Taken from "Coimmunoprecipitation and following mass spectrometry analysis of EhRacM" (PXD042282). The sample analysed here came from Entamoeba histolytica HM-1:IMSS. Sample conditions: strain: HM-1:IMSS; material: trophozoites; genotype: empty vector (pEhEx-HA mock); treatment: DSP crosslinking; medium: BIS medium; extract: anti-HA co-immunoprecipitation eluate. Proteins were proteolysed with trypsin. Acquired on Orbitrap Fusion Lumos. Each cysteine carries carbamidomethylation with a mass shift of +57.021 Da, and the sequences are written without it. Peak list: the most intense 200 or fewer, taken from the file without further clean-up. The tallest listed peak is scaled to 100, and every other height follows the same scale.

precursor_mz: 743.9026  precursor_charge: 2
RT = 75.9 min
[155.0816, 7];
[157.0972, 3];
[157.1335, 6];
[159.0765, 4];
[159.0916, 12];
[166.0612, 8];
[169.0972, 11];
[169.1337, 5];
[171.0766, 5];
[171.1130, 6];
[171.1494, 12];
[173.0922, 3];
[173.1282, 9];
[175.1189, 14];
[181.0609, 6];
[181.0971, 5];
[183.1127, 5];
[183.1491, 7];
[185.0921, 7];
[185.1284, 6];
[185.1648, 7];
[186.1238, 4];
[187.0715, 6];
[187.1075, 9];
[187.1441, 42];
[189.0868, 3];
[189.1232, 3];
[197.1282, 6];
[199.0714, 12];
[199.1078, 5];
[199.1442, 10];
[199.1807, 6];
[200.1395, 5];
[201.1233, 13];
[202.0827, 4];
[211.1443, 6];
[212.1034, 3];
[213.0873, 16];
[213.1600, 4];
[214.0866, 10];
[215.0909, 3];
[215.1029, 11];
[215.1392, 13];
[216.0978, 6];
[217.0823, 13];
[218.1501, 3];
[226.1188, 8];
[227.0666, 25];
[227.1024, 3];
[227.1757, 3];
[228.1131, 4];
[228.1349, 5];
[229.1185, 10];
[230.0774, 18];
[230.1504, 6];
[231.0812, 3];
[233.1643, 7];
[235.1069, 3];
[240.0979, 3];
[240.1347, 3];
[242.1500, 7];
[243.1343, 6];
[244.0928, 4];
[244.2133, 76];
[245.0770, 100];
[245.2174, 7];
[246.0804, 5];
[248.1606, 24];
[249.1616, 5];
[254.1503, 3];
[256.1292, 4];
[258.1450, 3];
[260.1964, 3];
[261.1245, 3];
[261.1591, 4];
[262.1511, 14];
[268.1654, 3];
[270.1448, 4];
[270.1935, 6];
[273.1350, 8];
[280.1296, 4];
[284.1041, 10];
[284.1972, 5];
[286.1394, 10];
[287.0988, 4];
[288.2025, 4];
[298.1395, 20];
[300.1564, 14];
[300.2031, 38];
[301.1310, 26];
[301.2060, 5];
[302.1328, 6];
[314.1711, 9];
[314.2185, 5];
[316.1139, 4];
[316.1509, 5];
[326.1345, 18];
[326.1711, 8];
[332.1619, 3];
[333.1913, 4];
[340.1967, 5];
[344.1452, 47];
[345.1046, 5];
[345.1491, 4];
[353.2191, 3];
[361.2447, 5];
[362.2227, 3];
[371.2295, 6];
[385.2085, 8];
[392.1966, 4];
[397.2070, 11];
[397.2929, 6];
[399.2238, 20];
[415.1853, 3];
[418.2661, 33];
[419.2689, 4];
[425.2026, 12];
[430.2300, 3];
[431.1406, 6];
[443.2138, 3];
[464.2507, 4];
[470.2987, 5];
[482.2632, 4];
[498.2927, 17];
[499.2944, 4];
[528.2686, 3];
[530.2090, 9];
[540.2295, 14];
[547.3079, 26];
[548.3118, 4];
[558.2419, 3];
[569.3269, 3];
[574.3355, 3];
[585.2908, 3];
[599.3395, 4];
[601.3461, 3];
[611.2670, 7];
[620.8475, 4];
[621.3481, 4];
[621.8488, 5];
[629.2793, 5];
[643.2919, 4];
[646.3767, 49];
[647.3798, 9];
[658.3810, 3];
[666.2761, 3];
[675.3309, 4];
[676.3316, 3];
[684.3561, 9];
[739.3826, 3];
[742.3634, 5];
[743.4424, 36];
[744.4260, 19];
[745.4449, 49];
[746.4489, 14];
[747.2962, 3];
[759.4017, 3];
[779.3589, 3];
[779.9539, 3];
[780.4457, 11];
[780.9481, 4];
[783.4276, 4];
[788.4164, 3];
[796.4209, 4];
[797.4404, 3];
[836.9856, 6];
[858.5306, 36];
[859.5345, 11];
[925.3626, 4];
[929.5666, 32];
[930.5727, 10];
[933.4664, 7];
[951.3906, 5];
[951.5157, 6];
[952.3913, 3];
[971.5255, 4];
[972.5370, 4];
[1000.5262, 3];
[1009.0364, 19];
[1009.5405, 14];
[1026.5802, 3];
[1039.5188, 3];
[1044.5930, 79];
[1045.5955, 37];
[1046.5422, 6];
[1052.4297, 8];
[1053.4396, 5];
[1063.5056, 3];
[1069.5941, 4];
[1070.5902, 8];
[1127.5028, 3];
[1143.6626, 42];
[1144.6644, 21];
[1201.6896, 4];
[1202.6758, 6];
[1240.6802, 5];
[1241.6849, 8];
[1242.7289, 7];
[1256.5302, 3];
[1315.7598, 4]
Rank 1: EDVVDALVVEGITK - very high, 99%
Chemical formula: C65H111N15O24; Monoisotopic mass: 1485.7926 Da; Matched intensity: 48%; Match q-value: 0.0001; Source protein: Uncharacterized protein (EHI_083620, C4M946); Protein positions: 539-552; Protein's organism: Entamoeba histolytica; Precursor neutral mass: 1485.791 Da; Order taken from the database: E1-D2, L7-V8, T13-K14
Annotated peaks: 245.08 (b2) | 1044.59 (y10) | 646.38 (y6) | 344.15 (b3) | 187.14 (int IT-CO) | 1143.66 (y11) | 1045.60 (y10 iso1) | 858.53 (y8) | 418.27 (y4) | 929.57 (y9) | 547.31 (y5) | 227.07 (b2-H2O) | 248.16 (y2) | 1144.66 (y11 iso1) | 399.22 (int VDAL) | 326.13 (b3-H2O) | 300.16 (int DAL) | 540.23 (b5-H2O) | 217.08 (a2) | 215.14 (int IT) | 201.12 (int VE-CO) | 171.15 (int VV-CO) | 425.20 (b4-H2O) | 859.53 (y8 iso1) | 215.10 (int DV) | 286.14 (int VDA) | 930.57 (y9 iso1) | 199.14 (int VV) | 229.12 (int VE) | 647.38 (y6 iso1) | 314.17 (int DVV) | 187.11 (int DV-CO) | 385.21 (int VVDA) | 1242.73 (y12) | 185.16 (int LV-CO) | 611.27 (b6-H2O) | 197.13 (int IT-H2O) | 171.11 (int GI) | 157.13 (int AL-CO) | 185.13 (int AL) | 187.07 (int DA) | 230.15 (y2-H2O) | 246.08 (b2 iso1) | 316.15 (a3) | 361.24 (y3) | 249.16 (y2 iso1) | 284.20 (int ALV) | 629.28 (b6) | 548.31 (y5 iso1) | 419.27 (y4 iso1) | 345.15 (b3 iso1) | 159.08 (int DA-CO) | 213.16 (int LV) | 1026.58 (y10-H2O) | 443.21 (b4) | 558.24 (b5)